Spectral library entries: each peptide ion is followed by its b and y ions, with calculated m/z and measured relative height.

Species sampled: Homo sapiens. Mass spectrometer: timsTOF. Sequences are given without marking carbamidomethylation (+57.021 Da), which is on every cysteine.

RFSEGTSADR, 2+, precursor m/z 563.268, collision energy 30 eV
Masse 448.215, Int. 100 <y4+>
Masse 304.177, Int. 87 <b2+>
Masse 577.273, Int. 78 <b5+>
Masse 822.359, Int. 69 <y8+>
Masse 951.417, Int. 66 <b9+>
Masse 969.427, Int. 62 <y9+>
Masse 520.251, Int. 54 <b4+>
Masse 836.390, Int. 49 <b8+>
Masse 606.284, Int. 40 <y6+>
Masse 765.353, Int. 35 <b7+>

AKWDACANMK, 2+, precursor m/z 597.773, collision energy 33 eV
Masse 995.407, Int. 100 <y8+>
Masse 278.153, Int. 60 <y2+>
Masse 386.219, Int. 51 <b3+>
Masse 917.393, Int. 49 <b8+>
Masse 392.196, Int. 44 <y3+>
Masse 501.246, Int. 42 <b4+>
Masse 694.301, Int. 38 <y6+>
Masse 803.350, Int. 30 <b7+>
Masse 809.328, Int. 25 <y7+>
Masse 623.264, Int. 24 <y5+>
Masse 463.233, Int. 22 <y4+>

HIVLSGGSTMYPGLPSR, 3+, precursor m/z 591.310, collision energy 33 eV
Masse 626.362, Int. 100 <y6+>
Masse 789.425, Int. 23 <y7+>
Masse 359.204, Int. 17 <y3+>
Masse 529.309, Int. 15 <y5+>
Masse 313.685, Int. 15 <y6++>
Masse 664.378, Int. 11 <b7+>
Masse 852.457, Int. 11 <b9+>
Masse 983.498, Int. 7 <b10+>
Masse 550.335, Int. 5 <b5+>
Masse 395.216, Int. 4 <y7++>
Masse 350.219, Int. 4 <b3+>
Masse 920.466, Int. 4 <y8+>
Masse 751.410, Int. 4 <b8+>
Masse 262.151, Int. 3 <y2+>
Masse 460.737, Int. 3 <y8++>
Masse 251.150, Int. 2 <b2+>
Masse 472.288, Int. 2 <y4+>
Masse 622.311, Int. 2 <b12++>
Masse 304.182, Int. 2 <b6++>
Masse 463.303, Int. 2 <b4+>
Masse 332.692, Int. 2 <b7++>
Masse 376.208, Int. 2 <b8++>
Masse 1021.514, Int. 2 <y9+>
Masse 607.356, Int. 2 <b6+>
Masse 1146.561, Int. 2 <b11+>
Masse 1300.635, Int. 1 <b13+>
Masse 707.363, Int. 1 <b14++>
Masse 799.406, Int. 1 <b16++>
Masse 492.253, Int. 1 <b10++>
Masse 1108.546, Int. 1 <y10+>
Masse 511.260, Int. 1 <y9++>
Masse 1413.719, Int. 1 <b14+>

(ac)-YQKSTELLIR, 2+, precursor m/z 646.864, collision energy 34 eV
Masse 831.493, Int. 100 <y7+>
Masse 514.371, Int. 33 <y4+>
Masse 744.461, Int. 33 <y6+>
Masse 288.203, Int. 28 <y2+>
Masse 462.235, Int. 27 <b3+>
Masse 779.357, Int. 24 <b6+>
Masse 401.287, Int. 23 <y3+>
Masse 650.314, Int. 17 <b5+>
Masse 643.414, Int. 13 <y5+>
Masse 549.267, Int. 11 <b4+>
Masse 1118.609, Int. 10 <b9+>
Masse 892.441, Int. 7 <b7+>

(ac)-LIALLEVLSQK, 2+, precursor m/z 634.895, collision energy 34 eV
Masse 1000.604, Int. 100 <y9+>
Masse 340.223, Int. 45 <b3+>
Masse 703.398, Int. 34 <y6+>
Masse 816.483, Int. 34 <y7+>
Masse 929.567, Int. 26 <y8+>
Masse 695.434, Int. 21 <b6+>
Masse 475.287, Int. 21 <y4+>
Masse 453.307, Int. 18 <b4+>
Masse 269.186, Int. 18 <b2+>
Masse 574.356, Int. 15 <y5+>
Masse 362.203, Int. 12 <y3+>
Masse 1113.688, Int. 11 <y10+>
Masse 794.502, Int. 8 <b7+>
Masse 907.586, Int. 5 <b8+>
Masse 566.391, Int. 3 <b5+>

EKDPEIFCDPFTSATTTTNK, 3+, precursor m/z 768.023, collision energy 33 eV
Masse 564.299, Int. 100 <y5+>
Masse 823.416, Int. 95 <y8+>
Masse 642.309, Int. 93 <y12++>
Masse 567.742, Int. 82 <b9++>
Masse 859.420, Int. 81 <b7+>
Masse 665.346, Int. 80 <y6+>
Masse 616.269, Int. 74 <b10++>
Masse 510.229, Int. 74 <b8++>
Masse 430.213, Int. 72 <b7++>
Masse 362.203, Int. 72 <y3+>
Masse 463.251, Int. 71 <y4+>
Masse 736.384, Int. 70 <y7+>
Masse 722.325, Int. 67 <y13++>
Masse 869.885, Int. 66 <b15++>
Masse 740.327, Int. 63 <b12++>
Masse 795.859, Int. 63 <y14++>
Masse 712.351, Int. 60 <b6+>
Masse 584.796, Int. 59 <y11++>
Masse 689.803, Int. 59 <b11++>
Masse 924.463, Int. 59 <y9+>
Masse 261.156, Int. 58 <y2+>
Masse 462.735, Int. 58 <y9++>
Masse 599.267, Int. 51 <b5+>
Masse 819.361, Int. 46 <b14++>
Masse 373.172, Int. 45 <b3+>
Masse 852.401, Int. 45 <y15++>
Masse 1168.584, Int. 44 <y11+>
Masse 1021.457, Int. 41 <b18++>
Masse 1134.477, Int. 36 <b9+>
Masse 783.843, Int. 34 <b13++>
Masse 1231.530, Int. 33 <b10+>
Masse 258.145, Int. 32 <b2+>
Masse 965.449, Int. 30 <y17++>
Masse 1071.532, Int. 28 <y10+>
Masse 1019.450, Int. 26 <b8+>
Masse 1443.642, Int. 24 <y13+>
Masse 1283.611, Int. 23 <y12+>
Masse 1378.598, Int. 19 <b11+>

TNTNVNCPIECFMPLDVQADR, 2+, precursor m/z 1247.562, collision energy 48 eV
Masse 489.242, Int. 100 <y4+>
Masse 913.474, Int. 79 <y8+>
Masse 1690.793, Int. 72 <y14+>
Masse 1143.510, Int. 61 <b10+>
Masse 816.421, Int. 59 <y7+>
Masse 1450.609, Int. 42 <b12+>
Masse 530.257, Int. 39 <b5+>
Masse 703.337, Int. 39 <y6+>
Masse 1303.541, Int. 39 <b11+>
Masse 431.188, Int. 38 <b4+>
Masse 588.310, Int. 32 <y5+>
Masse 804.331, Int. 28 <b7+>
Masse 1480.656, Int. 19 <y12+>
Masse 1044.514, Int. 18 <y9+>

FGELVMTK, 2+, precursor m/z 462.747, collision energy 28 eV
Masse 777.417, Int. 100 <y7+>
Masse 591.353, Int. 36 <y5+>
Masse 379.201, Int. 27 <y3+>
Masse 478.269, Int. 25 <y4+>
Masse 720.396, Int. 23 <y6+>
Masse 334.140, Int. 19 <b3+>
Masse 447.224, Int. 14 <b4+>
Masse 248.160, Int. 10 <y2+>
Masse 205.097, Int. 7 <b2+>
Masse 546.292, Int. 5 <b5+>
Masse 677.333, Int. 4 <b6+>

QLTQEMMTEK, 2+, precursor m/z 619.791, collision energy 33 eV
Masse 997.433, Int. 100 <y8+>
Masse 377.203, Int. 99 <y3+>
Masse 768.327, Int. 93 <y6+>
Masse 639.284, Int. 85 <y5+>
Masse 896.385, Int. 77 <y7+>
Masse 1110.517, Int. 67 <y9+>
Masse 508.244, Int. 62 <y4+>
Masse 276.155, Int. 61 <y2+>
Masse 343.198, Int. 48 <b3+>
Masse 731.339, Int. 40 <b6+>
Masse 471.256, Int. 28 <b4+>

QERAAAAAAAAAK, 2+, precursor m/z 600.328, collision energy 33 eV
Masse 715.410, Int. 100 <y9+>
Masse 573.336, Int. 94 <y7+>
Masse 485.247, Int. 59 <b4+>
Masse 431.261, Int. 48 <y5+>
Masse 644.373, Int. 45 <y8+>
Masse 840.432, Int. 44 <b9+>
Masse 556.284, Int. 44 <b5+>
Masse 786.447, Int. 42 <y10+>
Masse 289.187, Int. 38 <y3+>
Masse 502.298, Int. 37 <y6+>
Masse 1053.544, Int. 32 <b12+>
Masse 360.224, Int. 28 <y4+>
Masse 698.358, Int. 27 <b7+>

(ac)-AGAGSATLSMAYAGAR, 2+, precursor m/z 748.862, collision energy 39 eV
Masse 1111.556, Int. 100 <y11+>
Masse 558.252, Int. 98 <b7+>
Masse 671.336, Int. 83 <b8+>
Masse 457.204, Int. 81 <b6+>
Masse 739.356, Int. 75 <y7+>
Masse 960.445, Int. 72 <b11+>
Masse 303.178, Int. 57 <y3+>
Masse 299.135, Int. 48 <b4+>
Masse 386.167, Int. 48 <b5+>
Masse 608.315, Int. 48 <y6+>
Masse 826.388, Int. 43 <y8+>
Masse 1040.519, Int. 42 <y10+>
Masse 537.278, Int. 30 <y5+>
Masse 939.472, Int. 30 <y9+>

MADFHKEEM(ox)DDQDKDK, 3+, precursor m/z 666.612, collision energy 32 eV
Masse 494.713, Int. 100 <b8++>
Masse 505.708, Int. 90 <y8++>
Masse 683.258, Int. 81 <b11++>
Masse 432.191, Int. 78 <y7++>
Masse 698.798, Int. 77 <y11++>
Masse 625.744, Int. 73 <b10++>
Masse 898.376, Int. 67 <y14++>
Masse 748.347, Int. 60 <y6+>
Masse 318.112, Int. 58 <b3+>
Masse 730.334, Int. 57 <b6+>
Masse 505.262, Int. 56 <y4+>
Masse 933.894, Int. 52 <y15++>
Masse 767.328, Int. 48 <y12++>
Masse 863.374, Int. 46 <y7+>
Masse 926.362, Int. 32 <b15++>
Masse 804.801, Int. 26 <b13++>
Masse 465.180, Int. 16 <b4+>

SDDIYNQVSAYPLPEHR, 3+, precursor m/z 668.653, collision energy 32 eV
Masse 787.392, Int. 100 <y13++>
Masse 374.709, Int. 93 <y6++>
Masse 982.510, Int. 86 <y8+>
Masse 312.178, Int. 62 <y2+>
Masse 935.411, Int. 59 <b8+>
Masse 318.093, Int. 47 <b3+>
Masse 538.273, Int. 46 <y4+>
Masse 431.177, Int. 38 <b4+>
Masse 594.241, Int. 37 <b5+>
Masse 1069.542, Int. 37 <y9+>
Masse 651.357, Int. 36 <y5+>
Masse 748.410, Int. 30 <y6+>
Masse 911.473, Int. 29 <y7+>
Masse 836.342, Int. 23 <b7+>

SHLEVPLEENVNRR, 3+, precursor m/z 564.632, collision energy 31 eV
Masse 734.399, Int. 100 <y12++>
Masse 677.857, Int. 54 <y11++>
Masse 563.802, Int. 51 <y9++>
Masse 613.336, Int. 21 <y10++>
Masse 329.691, Int. 19 <y5++>
Masse 467.225, Int. 19 <b4+>
Masse 802.929, Int. 18 <y13++>
Masse 338.182, Int. 18 <b3+>
Masse 515.275, Int. 17 <y8++>
Masse 658.374, Int. 16 <y5+>
Masse 331.220, Int. 15 <y2+>
Masse 458.733, Int. 13 <y7++>
Masse 234.116, Int. 12 <b4++>
Masse 394.212, Int. 11 <y6++>
Masse 225.098, Int. 10 <b2+>
Masse 445.263, Int. 10 <y3+>
Masse 1126.596, Int. 10 <y9+>
Masse 624.317, Int. 9 <b11++>
Masse 566.293, Int. 8 <b5+>
Masse 663.346, Int. 8 <b6+>
Masse 787.417, Int. 8 <y6+>
Masse 1034.515, Int. 8 <b9+>
Masse 776.430, Int. 8 <b7+>
Masse 544.331, Int. 7 <y4+>
Masse 681.338, Int. 6 <b12++>
Masse 1029.544, Int. 5 <y8+>